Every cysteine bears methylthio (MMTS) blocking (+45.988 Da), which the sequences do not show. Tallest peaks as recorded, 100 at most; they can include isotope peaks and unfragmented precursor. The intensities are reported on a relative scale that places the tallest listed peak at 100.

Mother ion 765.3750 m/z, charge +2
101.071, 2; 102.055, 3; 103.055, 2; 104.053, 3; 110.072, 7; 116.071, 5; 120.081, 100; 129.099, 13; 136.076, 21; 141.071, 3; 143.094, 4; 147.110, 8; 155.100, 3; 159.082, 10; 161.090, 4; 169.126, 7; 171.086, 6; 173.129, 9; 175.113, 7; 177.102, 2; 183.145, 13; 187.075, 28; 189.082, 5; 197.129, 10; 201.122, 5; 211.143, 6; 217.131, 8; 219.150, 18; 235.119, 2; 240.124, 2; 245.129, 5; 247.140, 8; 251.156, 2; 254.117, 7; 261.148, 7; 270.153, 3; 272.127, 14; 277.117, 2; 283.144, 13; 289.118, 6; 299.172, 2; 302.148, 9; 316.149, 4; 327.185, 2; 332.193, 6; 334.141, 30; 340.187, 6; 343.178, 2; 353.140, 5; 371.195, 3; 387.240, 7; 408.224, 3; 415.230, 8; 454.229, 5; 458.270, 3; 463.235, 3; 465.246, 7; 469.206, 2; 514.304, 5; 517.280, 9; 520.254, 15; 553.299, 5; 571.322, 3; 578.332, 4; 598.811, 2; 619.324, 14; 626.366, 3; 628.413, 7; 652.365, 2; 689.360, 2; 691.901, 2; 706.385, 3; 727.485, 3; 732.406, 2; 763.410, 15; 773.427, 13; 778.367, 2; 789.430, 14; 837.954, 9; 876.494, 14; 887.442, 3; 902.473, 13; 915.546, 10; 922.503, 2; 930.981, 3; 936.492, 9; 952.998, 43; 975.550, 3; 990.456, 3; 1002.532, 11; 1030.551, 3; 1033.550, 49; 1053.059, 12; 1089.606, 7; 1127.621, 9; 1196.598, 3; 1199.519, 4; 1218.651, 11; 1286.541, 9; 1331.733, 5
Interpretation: GEFYPFGIVGMANK 99%
Modified residues: none | Calculated monoisotopic mass: 1528.7384 Da | Precursor mass error: -2.0 ppm | Backbone bonds with an ion: 11 of 13 | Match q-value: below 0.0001 | Measured neutral mass: 1528.735 Da | Residues the ladder does not order: G1-E2, A12-N13
Peaks accounted for: 120.081 imm F; 1033.550 y10; 334.141 b3; 187.075 b2; 136.076 imm Y; 520.254 y5; 619.324 y6; 789.430 y8; 517.280 y10(2+); 302.148 int. PFG; 936.492 y9; 147.110 y1; 332.193 y3; 514.304 int. PFGIV; 1196.598 y11; 463.235 y4; 102.055 imm E; 104.053 imm M; 571.322 int. PFGIVG; 598.811 y11(2+); 732.406 y7

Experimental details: Sample organism: Gallus gallus. Proteins were proteolysed with trypsin. Recorded on Q Exactive.